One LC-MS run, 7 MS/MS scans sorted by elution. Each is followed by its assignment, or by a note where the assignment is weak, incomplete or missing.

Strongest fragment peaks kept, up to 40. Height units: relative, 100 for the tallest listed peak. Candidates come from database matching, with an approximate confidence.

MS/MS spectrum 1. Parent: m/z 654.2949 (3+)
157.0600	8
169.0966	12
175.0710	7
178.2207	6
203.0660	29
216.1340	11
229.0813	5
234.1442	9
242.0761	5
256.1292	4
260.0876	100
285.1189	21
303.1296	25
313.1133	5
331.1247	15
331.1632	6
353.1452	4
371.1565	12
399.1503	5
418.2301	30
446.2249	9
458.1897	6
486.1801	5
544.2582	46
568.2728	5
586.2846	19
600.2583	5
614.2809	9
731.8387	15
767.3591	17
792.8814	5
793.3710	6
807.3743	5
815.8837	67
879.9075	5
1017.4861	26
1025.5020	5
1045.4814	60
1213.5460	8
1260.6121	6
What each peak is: 169.0966 (int AP); 175.0710 (a2); 203.0660 (b2); 216.1340 (y2-H2O); 234.1442 (y2); 242.0761 (b3-H2O); 256.1292 (int PAS); 260.0876 (b3); 303.1296 (a4); 313.1133 (b4-H2O); 331.1247 (b4); 331.1632 (int DSK); 371.1565 (int PASD); 418.2301 (y4); 458.1897 (int PASDS); 486.1801 (int PGSS[Formyl]E); 586.2846 (int PASDSK); 731.8387 (y15(2+)); 767.3591 (y16(2+)); 807.3743 (y17-NH3(2+)); 815.8837 (y17(2+)); 879.9075 (y19(2+)); 1045.4814 (y11); 1260.6121 (y13)
Likeliest peptide: SDGAPASDSKPGSS[Formyl]EAAPSSK 15%; SDGAPASDSKPGS[Formyl]SEAAPSSK 15%; SDGAPASDSKPGSSEAAPS[Formyl]SK 5%
Localization is not certain.

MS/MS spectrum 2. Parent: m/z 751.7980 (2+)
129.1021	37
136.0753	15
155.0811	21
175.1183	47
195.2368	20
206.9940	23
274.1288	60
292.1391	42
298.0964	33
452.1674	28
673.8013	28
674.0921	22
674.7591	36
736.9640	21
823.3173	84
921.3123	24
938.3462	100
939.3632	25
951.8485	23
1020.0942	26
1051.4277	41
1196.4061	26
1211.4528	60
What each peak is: 155.0811 (b2); 175.1183 (y1); 274.1288 (b3-H2O); 292.1391 (b3); 298.0964 (int HC[Carbamidomethyl]); 452.1674 (b4); 674.7591 (y11(2+)); 823.3173 (y7); 921.3123 (y8-NH3); 938.3462 (y8); 1051.4277 (y9); 1211.4528 (y10)
Likeliest peptide: GPHC[Carbamidomethyl]LN[Deamidated]GGQC[Carbamidomethyl]MDR 99%
Elemental formula: C57H91N21O21S3
Theoretical neutral mass: 1501.5861 Da
Precursor mass error: -3.1 ppm
Backbone bonds with an ion: 6 of 12
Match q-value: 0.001

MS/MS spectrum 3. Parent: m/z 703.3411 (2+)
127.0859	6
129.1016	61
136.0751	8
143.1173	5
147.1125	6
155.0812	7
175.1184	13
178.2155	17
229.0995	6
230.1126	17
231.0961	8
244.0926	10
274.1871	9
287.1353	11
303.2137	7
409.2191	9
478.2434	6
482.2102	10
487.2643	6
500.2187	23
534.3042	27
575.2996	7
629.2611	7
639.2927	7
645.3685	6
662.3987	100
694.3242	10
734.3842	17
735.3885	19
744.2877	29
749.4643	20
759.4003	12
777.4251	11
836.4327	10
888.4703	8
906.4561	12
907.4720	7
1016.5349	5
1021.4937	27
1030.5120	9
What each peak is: 129.1016 (y1-H2O); 136.0751 (immonium Y); 147.1125 (y1); 229.0995 (a2); 303.2137 (y2); 482.2102 (b4-H2O); 500.2187 (b4); 575.2996 (y9(2+)); 629.2611 (b5); 645.3685 (y5-NH3); 662.3987 (y5); 744.2877 (b6); 777.4251 (y6); 1021.4937 (y8)
Likeliest peptide: C[Pyro-carbamidomethyl]LKDEDPYVRK 75%

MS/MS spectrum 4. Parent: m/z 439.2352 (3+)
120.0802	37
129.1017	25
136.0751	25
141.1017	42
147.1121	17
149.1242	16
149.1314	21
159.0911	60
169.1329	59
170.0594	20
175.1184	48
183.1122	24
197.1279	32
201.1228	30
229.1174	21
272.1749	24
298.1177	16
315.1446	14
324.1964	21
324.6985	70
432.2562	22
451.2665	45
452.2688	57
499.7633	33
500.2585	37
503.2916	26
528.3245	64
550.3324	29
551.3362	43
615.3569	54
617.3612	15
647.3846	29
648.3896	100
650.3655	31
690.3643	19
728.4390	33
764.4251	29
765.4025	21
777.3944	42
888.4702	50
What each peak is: 159.0911 (immonium W); 175.1184 (y1); 272.1749 (a2); 499.7633 (y8-H2O(2+)); 500.2585 (y8-NH3(2+)); 528.3245 (y4); 615.3569 (y5); 728.4390 (y6); 888.4702 (y7)
Likeliest peptide: IWQC[Carbamidomethyl]LSPQKR 99%
Elemental formula: C58H94N18O15S
Theoretical neutral mass: 1314.6867 Da
Precursor mass error: -2.2 ppm
Backbone bonds with an ion: 5 of 9
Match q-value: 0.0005

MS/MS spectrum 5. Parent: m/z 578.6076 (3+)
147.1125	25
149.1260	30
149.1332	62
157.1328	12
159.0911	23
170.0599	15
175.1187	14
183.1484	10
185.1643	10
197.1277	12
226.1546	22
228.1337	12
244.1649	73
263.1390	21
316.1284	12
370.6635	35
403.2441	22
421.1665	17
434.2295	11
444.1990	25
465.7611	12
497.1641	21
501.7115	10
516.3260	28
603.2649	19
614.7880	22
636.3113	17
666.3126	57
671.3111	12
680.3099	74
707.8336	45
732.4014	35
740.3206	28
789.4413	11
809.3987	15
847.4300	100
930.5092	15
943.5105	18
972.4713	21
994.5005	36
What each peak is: 147.1125 (y1); 226.1546 (y2-H2O); 244.1649 (y2); 370.6635 (y6(2+)); 403.2441 (b3); 444.1990 (y7(2+)); 497.1641 (int HD[Dehydrated]MM); 501.7115 (y8(2+)); 516.3260 (b4); 603.2649 (y5); 614.7880 (b10(2+)); 671.3111 (b11-H2O(2+)); 680.3099 (b11(2+)); 732.4014 (b6); 740.3206 (y6); 847.4300 (b7); 994.5005 (b8)
Likeliest peptide: RVFITDDFHD[Dehydrated]MMPK 90%
Elemental formula: C78H116N20O21S2
Theoretical neutral mass: 1732.8065 Da
Precursor mass error: -3.2 ppm
Backbone bonds with an ion: 10 of 13
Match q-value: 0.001

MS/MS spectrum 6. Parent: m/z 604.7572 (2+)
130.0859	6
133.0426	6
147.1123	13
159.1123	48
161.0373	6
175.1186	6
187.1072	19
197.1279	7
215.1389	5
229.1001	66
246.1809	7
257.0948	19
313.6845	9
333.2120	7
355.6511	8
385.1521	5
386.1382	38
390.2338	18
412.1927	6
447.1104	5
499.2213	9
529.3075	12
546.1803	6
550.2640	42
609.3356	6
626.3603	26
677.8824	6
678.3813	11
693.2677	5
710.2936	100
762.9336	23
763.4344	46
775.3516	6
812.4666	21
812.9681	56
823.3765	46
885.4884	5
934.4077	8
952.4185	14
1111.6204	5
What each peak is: 130.0859 (y1-NH3); 133.0426 (immonium C(cam)); 147.1123 (y1); 159.1123 (int SV-CO); 187.1072 (int SV); 229.1001 (a2); 246.1809 (y2); 257.0948 (b2); 333.2120 (y3); 355.6511 (y6(2+)); 386.1382 (b3); 390.2338 (y4); 412.1927 (y7(2+)); 499.2213 (b4); 550.2640 (y5); 693.2677 (y6-NH3); 710.2936 (y6); 823.3765 (y7); 934.4077 (y8-H2O); 952.4185 (y8)
Likeliest peptide: C[Pyro-carbamidomethyl]IELC[Carbamidomethyl]C[Carbamidomethyl]GSVK 75%

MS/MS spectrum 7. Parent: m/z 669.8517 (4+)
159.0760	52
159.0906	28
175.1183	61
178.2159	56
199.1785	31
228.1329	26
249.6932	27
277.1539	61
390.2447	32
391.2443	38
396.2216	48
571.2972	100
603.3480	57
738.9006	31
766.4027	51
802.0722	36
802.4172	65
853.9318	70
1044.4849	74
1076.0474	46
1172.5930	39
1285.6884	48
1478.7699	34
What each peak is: 159.0760 (b2); 175.1183 (y1); 603.3480 (y5); 766.4027 (y6); 802.0722 (y20(3+)); 1044.4849 (y8); 1076.0474 (y17(2+)); 1172.5930 (y9); 1285.6884 (y10)
Likeliest peptide: SALPGVVHC[Carbamidomethyl]LQEVLKDYYTLVDR via the M+1 peak 90%
Elemental formula: C120H191N31O36S
Theoretical neutral mass: 2674.3789 Da
Backbone bonds with an ion: 9 of 22
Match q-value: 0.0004

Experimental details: The sample is from Homo sapiens. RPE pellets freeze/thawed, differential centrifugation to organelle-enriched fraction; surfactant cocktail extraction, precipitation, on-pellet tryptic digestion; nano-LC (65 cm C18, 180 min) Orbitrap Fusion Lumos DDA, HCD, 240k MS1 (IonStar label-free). Sample conditions: material: retinal pigment epithelium, organelle-enriched fraction; clinical group: early AMD (Minnesota Grading System stage 2). The peptides result from digestion with trypsin. The instrument in this experiment was Orbitrap Fusion Lumos.